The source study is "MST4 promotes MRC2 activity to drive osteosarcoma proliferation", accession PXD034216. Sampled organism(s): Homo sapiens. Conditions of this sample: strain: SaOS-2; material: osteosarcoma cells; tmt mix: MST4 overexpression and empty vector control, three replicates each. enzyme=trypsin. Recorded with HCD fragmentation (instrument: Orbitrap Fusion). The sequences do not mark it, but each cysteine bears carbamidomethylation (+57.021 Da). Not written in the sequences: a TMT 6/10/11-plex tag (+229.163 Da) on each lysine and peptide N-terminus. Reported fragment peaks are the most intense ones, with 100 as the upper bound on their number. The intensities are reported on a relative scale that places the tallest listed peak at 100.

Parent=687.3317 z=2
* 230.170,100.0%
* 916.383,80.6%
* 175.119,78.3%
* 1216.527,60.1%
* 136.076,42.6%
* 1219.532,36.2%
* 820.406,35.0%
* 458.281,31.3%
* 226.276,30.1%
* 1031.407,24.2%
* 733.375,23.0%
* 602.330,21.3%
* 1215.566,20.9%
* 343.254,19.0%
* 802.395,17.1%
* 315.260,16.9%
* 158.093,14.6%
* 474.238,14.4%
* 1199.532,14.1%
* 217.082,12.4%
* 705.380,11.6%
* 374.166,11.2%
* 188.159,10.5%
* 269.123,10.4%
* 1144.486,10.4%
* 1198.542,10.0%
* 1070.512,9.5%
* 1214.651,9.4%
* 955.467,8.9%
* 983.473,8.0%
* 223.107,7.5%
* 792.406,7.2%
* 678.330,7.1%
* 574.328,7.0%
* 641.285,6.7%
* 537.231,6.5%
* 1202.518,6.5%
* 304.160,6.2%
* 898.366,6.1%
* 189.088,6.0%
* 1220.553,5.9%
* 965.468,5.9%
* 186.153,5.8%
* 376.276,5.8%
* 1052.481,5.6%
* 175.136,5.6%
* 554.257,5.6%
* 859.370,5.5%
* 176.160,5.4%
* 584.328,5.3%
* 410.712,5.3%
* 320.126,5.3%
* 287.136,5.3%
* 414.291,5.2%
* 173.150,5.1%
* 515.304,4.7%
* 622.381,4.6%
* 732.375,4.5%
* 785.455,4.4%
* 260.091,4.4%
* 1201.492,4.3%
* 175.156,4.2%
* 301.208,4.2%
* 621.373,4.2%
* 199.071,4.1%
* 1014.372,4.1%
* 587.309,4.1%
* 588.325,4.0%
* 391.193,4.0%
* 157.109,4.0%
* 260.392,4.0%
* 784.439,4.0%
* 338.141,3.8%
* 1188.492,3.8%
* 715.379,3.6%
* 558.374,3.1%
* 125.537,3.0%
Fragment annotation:
m/z 136.08: immonium Y
m/z 157.11: y1-H2O
m/z 158.09: y1-NH3
m/z 175.12: y1
m/z 189.09: SE-CO internal
m/z 199.07: SE-H2O internal
m/z 217.08: SE internal
m/z 230.17: tag ion
m/z 287.14: y2-NH3
m/z 304.16: y2
m/z 315.26: a1
m/z 343.25: b1
m/z 374.17: y3-NH3
m/z 391.19: y3
m/z 458.28: b2
m/z 515.30: b3
m/z 537.23: y4-NH3
m/z 554.26: y4
m/z 584.33: b4-H2O
m/z 602.33: b4
m/z 641.29: y5
m/z 678.33: prec-H2O++
m/z 705.38: a5
m/z 733.38: b5
m/z 802.40: b6-H2O
m/z 820.41: b6
m/z 859.37: y7
m/z 898.37: y8-H2O
m/z 916.38: y8
m/z 965.47: b7-H2O
m/z 983.47: b7
m/z 1014.37: y9-NH3
m/z 1031.41: y9
m/z 1052.48: b8-H2O
m/z 1070.51: b8
m/z 1199.53: b9
Rank 1: LDGSMSYSER (0.99)
Mods: only the fixed ones
Molecular formula: C54[13C]4H93N14[15N]O21S
Monoisotopic mass: 1372.6496 Da
Mass error: -0.5 ppm
Intensity explained: 64%
Bond coverage: 9 of 9
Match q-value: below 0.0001
From protein: Lymphoid-specific helicase (HELLS, Q9NRZ9)
Organism: Homo sapiens
Measured neutral mass: 1372.649 Da